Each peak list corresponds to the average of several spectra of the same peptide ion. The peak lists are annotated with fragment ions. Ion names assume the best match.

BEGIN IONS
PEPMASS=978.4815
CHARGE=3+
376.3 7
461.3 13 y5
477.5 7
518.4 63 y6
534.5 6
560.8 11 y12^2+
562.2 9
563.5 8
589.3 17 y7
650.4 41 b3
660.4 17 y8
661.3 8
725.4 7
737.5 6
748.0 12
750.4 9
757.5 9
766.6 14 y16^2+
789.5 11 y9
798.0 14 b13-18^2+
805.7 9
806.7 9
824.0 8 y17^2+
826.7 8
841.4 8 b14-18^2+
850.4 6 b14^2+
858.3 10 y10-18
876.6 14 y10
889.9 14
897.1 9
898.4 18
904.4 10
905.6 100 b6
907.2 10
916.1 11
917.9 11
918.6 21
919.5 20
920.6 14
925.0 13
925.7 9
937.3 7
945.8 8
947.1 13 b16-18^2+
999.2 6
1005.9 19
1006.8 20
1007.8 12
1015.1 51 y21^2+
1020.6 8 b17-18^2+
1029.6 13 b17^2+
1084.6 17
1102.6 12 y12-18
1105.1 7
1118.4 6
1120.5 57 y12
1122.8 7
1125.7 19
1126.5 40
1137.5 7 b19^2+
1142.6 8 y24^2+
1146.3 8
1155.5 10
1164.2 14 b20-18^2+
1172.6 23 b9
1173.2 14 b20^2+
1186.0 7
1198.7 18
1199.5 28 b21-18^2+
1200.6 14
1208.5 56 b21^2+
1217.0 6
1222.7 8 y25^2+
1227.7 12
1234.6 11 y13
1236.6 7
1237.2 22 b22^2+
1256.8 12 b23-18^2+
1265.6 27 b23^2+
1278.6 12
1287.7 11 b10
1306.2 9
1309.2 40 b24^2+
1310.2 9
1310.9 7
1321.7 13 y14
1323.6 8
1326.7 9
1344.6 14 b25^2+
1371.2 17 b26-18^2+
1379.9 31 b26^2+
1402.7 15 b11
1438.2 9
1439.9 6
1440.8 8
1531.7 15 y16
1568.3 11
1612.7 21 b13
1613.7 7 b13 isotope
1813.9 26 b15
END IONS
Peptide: (+229.16)-FLC(+57.02)PGTPGLDDPLSNPFSEAAGGSAAR, high, 99%
Modified residues: a TMT 6/10/11-plex tag on the N-terminus and carbamidomethylation on C3; Matched intensity: 61%; Bond coverage: 19 of 26; Order not fixed by the main ion series: F1-L2, P4-T6, P7-L9, P12-L13, P16-F17

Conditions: Organism: Zea mays. Fragmentation method: CID. Fragment m/z values are accurate only to about 0.5.